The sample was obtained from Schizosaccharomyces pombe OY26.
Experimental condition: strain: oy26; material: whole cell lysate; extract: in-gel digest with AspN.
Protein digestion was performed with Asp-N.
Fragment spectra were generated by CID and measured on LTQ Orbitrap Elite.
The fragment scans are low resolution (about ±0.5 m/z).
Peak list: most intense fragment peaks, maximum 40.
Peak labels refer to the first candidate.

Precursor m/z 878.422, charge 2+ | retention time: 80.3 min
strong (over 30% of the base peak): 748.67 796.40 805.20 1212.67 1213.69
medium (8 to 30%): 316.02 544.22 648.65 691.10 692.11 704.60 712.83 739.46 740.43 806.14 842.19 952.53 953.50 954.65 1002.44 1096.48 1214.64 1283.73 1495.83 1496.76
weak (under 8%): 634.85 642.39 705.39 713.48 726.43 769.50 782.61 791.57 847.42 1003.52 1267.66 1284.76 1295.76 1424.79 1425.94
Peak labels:
* 1002.44 = y9
* 1212.67 = y11
* 1283.73 = y12
* 544.22 = b5
* 1096.48 = b10
* 1295.76 = b12
* 648.65 = b12²⁺
* 1424.79 = b13
* 712.83 = b13²⁺
* 1495.83 = b14
* 748.67 = b14²⁺
* 805.20 = b15²⁺
* 316.02 = a3
* 726.43 = a7
* 1267.66 = a12
* 1003.52 = y9 13C
* 1213.69 = y11 13C
* 1284.76 = y12 13C
* 1425.94 = b13 13C
* 1496.76 = b14 13C
Rank 1: DIDEAPIEGRAQEALE (confidence 99%)
Formula: C73H118N20O30; Calculated monoisotopic mass: 1754.8323 Da; Share of listed intensity explained: 70%; Taxon: Schizosaccharomyces pombe; Observed mass: 1754.829 Da; Residues whose order the peaks leave open: D1-E4, P6-I7, E8-R10, A11-Q12